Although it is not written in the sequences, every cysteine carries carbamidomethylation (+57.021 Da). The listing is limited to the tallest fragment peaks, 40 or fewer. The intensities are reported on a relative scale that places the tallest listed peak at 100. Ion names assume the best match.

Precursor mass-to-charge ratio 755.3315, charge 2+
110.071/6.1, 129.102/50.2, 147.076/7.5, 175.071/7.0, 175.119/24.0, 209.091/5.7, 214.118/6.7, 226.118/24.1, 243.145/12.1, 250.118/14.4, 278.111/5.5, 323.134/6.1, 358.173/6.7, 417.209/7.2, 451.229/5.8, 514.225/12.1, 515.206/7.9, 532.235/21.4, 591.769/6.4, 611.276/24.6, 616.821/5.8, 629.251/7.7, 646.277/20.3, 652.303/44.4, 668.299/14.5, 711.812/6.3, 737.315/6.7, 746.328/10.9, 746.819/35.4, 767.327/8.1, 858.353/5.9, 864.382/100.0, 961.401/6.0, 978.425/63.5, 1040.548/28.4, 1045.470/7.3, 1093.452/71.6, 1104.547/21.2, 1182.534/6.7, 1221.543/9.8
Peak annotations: y1 (175.12), y3 (451.23), y5 (652.30), y6 (767.33), y7 (864.38), y8 (978.43), y9 (1093.45), y10 (1221.54), y10^2 (611.28), y11^2 (668.30), y12^2 (711.81), b2 (175.07), b4 (417.21), b5 (532.24), b6 (646.28), b8 (858.35), y8-NH3 (961.40), b5-H2O (514.23), b5-NH3 (515.21), b6-NH3 (629.25), a2 (147.08), precursor-H2O^2 (746.33), precursor-NH3^2 (746.82), internal-NK (243.15), internal-NKD (358.17)
Sequences that fit:
1) SSNKDNPDSNFER [0.99]
PTMs: none; Chemical formula: C60H92N20O26; Error: -0.5 ppm; Bonds covered: 10 of 12; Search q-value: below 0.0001; Species: Mus musculus

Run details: This sample is of Mus musculus origin. Experimental condition: genotype: wild type; material: lung; extract: integral membrane fraction (carbonate-extracted); time: adult. Proteins were digested with trypsin.